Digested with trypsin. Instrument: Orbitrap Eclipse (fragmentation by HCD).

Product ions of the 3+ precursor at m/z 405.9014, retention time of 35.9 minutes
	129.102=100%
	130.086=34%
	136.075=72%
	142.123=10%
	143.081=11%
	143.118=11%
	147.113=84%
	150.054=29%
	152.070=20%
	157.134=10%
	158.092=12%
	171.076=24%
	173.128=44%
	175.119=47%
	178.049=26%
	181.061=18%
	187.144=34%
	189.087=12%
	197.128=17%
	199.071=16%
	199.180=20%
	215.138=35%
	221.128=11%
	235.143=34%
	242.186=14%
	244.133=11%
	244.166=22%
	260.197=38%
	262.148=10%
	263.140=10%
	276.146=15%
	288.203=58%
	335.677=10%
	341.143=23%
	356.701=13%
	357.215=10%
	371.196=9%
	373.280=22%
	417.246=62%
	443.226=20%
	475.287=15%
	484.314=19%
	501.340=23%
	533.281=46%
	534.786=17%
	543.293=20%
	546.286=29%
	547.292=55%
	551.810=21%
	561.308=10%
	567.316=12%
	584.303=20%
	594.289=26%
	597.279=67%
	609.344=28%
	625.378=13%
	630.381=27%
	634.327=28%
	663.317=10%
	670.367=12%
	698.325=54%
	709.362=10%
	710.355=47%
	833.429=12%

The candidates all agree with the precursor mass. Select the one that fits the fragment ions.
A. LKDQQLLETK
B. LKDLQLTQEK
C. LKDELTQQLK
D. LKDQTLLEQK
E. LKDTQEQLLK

E

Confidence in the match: 0.99
Assignments: y1-H2O+ (129.102); y1-NH3+ (130.086); y1+ (147.113); y3++ (187.144); b2+ (242.186); y2+ (260.197); b3+ (357.215); int EQL (371.196); y3+ (373.280); y4-NH3+ (484.314); y4+ (501.340); y9-NH3++ (543.293); y9++ (551.810); y5+ (630.381)